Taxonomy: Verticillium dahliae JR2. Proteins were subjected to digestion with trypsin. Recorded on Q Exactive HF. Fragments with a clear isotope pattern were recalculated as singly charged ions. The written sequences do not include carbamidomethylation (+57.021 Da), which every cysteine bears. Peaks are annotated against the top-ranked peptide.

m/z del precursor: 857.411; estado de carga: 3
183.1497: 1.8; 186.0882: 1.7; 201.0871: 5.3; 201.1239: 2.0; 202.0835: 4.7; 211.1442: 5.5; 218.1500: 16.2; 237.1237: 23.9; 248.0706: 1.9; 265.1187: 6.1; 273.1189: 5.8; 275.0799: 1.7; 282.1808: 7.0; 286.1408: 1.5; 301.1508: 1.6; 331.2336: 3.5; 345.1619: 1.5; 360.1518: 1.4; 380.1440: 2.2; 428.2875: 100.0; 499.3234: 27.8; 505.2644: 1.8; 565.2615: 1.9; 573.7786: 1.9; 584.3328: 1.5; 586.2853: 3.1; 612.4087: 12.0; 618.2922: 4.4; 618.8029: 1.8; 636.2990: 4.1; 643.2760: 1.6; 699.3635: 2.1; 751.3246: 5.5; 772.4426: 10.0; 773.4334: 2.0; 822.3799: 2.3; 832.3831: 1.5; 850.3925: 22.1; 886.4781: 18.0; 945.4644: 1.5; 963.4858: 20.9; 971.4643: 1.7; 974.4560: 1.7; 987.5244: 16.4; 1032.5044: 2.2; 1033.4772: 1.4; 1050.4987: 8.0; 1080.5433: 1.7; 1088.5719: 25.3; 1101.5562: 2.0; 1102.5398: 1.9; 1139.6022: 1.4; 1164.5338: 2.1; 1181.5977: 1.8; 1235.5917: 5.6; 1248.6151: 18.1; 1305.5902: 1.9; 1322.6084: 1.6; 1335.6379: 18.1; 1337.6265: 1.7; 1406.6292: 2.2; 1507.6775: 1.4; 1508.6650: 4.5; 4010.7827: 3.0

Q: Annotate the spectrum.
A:
  218.1500 y2 +AK
  331.2336 y3 +L
  428.2875 y4 +P
  499.3234 y5 +A
  612.4087 y6 +L
  772.4426 y7 +C
  886.4781 y8 +N
  987.5244 y9 +T
  1088.5719 y10 +T
  1248.6151 y11 +C
  1335.6379 y12 +S
  265.1187 b2 +TY
  380.1440 b3 +D
  565.2615 b5 +GK
  636.2990 b6 +A
  751.3246 b7 +D
  850.3925 b8 +V
  963.4858 b9 +I
  1050.4987 b10 +S
  1164.5338 b11 +N
  1235.5917 b12 +A
  618.2922 b12^2
  1322.6084 b13 +S
  201.1239 y2-NH3
  832.3831 b8-H2O
  945.4644 b9-H2O
  1032.5044 b10-H2O
  1033.4772 b10-NH3
  573.7786 b11-H2O^2
  1305.5902 b13-NH3
  237.1237 a2
  183.1497 PL-CO internal
  186.0882 NA internal
  202.0835 SN internal
  211.1442 PL internal
  248.0706 SC internal
  273.1189 SNA internal
  275.0799 NC internal
  282.1808 LAP internal
  286.1408 ADV internal
  301.1508 DGK internal
  360.1518 SNAS internal

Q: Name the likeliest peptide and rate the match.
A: TYDGKADVISNASCTTNCLAPLAK, probability 99%

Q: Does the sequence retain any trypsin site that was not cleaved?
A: Yes: after K5 (1 in all).

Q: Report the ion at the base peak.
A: You are looking at y4 at m/z 428.2875, which corresponds to the last 4 residues (PLAK), charge 1+.

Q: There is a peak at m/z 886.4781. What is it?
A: Peak m/z 886.4781 -> y8: the last 8 residues (NCLAPLAK), charge 1+.